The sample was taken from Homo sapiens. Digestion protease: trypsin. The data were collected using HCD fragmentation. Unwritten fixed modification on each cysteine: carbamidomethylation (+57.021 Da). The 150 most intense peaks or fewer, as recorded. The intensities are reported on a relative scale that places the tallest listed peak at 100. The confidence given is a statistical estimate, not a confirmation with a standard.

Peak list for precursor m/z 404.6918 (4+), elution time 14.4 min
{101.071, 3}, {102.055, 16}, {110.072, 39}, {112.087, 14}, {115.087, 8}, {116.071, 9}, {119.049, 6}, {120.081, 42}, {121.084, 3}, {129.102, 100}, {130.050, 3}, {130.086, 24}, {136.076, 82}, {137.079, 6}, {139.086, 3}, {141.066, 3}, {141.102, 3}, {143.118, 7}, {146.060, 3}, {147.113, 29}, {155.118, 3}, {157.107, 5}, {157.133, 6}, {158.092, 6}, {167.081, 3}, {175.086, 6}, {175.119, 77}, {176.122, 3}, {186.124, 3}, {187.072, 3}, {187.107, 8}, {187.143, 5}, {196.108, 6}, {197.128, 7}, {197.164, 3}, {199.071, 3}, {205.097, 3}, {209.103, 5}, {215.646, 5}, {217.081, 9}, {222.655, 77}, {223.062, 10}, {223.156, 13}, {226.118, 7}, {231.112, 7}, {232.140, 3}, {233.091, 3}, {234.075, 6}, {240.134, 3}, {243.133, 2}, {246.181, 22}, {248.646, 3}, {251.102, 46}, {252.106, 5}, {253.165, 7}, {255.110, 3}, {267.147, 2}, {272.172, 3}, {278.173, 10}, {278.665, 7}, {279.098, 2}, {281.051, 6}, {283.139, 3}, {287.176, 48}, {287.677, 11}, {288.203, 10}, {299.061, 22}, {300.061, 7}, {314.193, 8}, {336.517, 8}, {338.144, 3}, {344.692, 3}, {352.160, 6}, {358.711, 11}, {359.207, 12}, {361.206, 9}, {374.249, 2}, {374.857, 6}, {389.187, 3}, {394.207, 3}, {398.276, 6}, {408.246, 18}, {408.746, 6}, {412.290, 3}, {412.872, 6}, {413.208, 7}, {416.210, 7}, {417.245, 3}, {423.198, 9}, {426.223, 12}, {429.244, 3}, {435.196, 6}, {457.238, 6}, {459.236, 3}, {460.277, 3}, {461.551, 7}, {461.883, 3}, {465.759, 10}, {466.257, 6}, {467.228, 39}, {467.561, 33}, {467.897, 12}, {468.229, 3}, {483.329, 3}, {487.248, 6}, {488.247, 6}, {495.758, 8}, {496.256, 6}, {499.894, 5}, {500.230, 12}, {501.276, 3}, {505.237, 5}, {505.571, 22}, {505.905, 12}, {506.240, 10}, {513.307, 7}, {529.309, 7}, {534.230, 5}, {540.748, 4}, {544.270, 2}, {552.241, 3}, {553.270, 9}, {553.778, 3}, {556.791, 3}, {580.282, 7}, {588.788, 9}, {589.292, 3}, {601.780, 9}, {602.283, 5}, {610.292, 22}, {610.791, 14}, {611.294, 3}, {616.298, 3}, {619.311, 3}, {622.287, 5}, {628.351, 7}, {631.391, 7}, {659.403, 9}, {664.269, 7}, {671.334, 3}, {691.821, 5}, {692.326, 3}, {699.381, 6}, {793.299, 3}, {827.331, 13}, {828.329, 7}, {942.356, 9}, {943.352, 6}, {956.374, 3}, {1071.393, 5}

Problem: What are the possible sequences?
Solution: TN(+0.98)YNDRYDEIRR
Chance of being right: 98%

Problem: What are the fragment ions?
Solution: 102.06 (imm. E) | 112.09 (imm. R-NH3) | 136.08 (imm. Y) | 137.08 (imm. Y isotope) | 157.11 (y1-H2O+) | 158.09 (y1-NH3+) | 175.12 (y1+) | 176.12 (y1+ isotope) | 199.07 (b2-H2O+) | 217.08 (b2+) | 222.66 (y3++) | 223.16 (y3++ isotope) | 278.17 (y4-H2O++) | 278.67 (y4-NH3++) | 287.18 (y4++) | 287.68 (y4++ isotope) | 314.19 (y2-NH3+) | 336.52 (y7+++) | 344.69 (y5++) | 374.86 (y8+++) | 412.87 (y9+++) | 413.21 (y9+++ isotope) | 426.22 (y6++) | 435.20 (internal-DRY) | 467.23 (y10+++) | 467.56 (y10+++ isotope) | 467.90 (y10+++ 2nd isotope) | 468.23 (y10+++ 3rd isotope) | 495.76 (y7-NH3++) | 496.26 (y7-NH3++ isotope) | 505.57 (y11+++) | 505.91 (y11+++ isotope) | 506.24 (y11+++ 2nd isotope) | 553.27 (y8-NH3++) | 610.29 (y9-NH3++) | 610.79 (y9-NH3++ isotope) | 611.29 (y9-NH3++ 2nd isotope) | 691.82 (y10-NH3++) | 692.33 (y10-NH3++ isotope)

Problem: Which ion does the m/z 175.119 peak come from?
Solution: The m/z 175.119 peak is y1+, meaning the last residue (R), charge 1+.

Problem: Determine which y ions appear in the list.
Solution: y1, y3, y4, y5, y6, y7, y8, y9, y10 and y11.

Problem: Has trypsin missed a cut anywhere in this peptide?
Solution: 2, after R6 and R11.

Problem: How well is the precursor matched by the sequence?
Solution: Theoretical m/z = 404.6919, thus error = -0.3 ppm.